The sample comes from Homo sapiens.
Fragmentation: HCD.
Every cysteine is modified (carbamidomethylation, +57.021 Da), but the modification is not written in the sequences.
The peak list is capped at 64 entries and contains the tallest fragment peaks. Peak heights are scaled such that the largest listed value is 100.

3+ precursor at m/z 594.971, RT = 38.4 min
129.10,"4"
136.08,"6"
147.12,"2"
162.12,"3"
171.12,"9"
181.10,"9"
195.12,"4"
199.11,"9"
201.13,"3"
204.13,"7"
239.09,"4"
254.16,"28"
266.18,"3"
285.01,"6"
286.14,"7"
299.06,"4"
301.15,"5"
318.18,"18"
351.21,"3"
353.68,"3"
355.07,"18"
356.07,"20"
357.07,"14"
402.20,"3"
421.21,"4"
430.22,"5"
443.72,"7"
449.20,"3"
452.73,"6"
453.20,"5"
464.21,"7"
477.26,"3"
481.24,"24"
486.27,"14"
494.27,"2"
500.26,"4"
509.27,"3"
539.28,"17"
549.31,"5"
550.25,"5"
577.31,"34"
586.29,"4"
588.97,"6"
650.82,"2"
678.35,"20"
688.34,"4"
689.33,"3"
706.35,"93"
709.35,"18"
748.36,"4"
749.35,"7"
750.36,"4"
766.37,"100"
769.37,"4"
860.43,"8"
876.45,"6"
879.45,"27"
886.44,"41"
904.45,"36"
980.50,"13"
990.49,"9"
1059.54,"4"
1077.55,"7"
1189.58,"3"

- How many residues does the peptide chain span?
  Peptide length = 16 residues.

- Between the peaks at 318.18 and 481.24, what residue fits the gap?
  A difference of 163.06 is observed; it matches tyrosine (Y), residue mass 163.06.

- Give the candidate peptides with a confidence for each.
  RPPPEEPTIGDIYNGK
Certainty: 99%

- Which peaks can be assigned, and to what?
    199.11 int. PT
  204.13 y2
  254.16 b2
  286.14 int. IGD
  301.15 y3-NH3
  318.18 y3
  351.21 b3
  353.68 b6++
  402.20 b7++
  421.21 int. PPPE
  443.72 b8-H2O++
  449.20 int. GDIY
  452.73 b8++
  453.20 int. PPEE
  464.21 y4-NH3
  481.24 y4
  500.26 b9-H2O++
  509.27 b9++
  539.28 y10++
  549.31 a5
  550.25 int. PPPEE
  577.31 b5
  586.29 b11-H2O++
  588.97 precursor-H2O+++
  678.35 a6
  688.34 b6-H2O
  689.33 b6-NH3
  706.35 b6
  709.35 y6
  748.36 y7-H2O
  749.35 y7-NH3
  766.37 y7
  876.45 a8
  879.45 y8
  886.44 b8-H2O
  904.45 b8
  980.50 y9
  1059.54 y10-H2O
  1077.55 y10
  1189.58 b11

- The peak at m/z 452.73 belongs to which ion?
  The peak at m/z 452.73 comes from b8++, that is, the first 8 residues (RPPPEEPT), charge 2+.

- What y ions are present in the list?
  y2, y3, y4, y6, y7, y8, y9 and y10.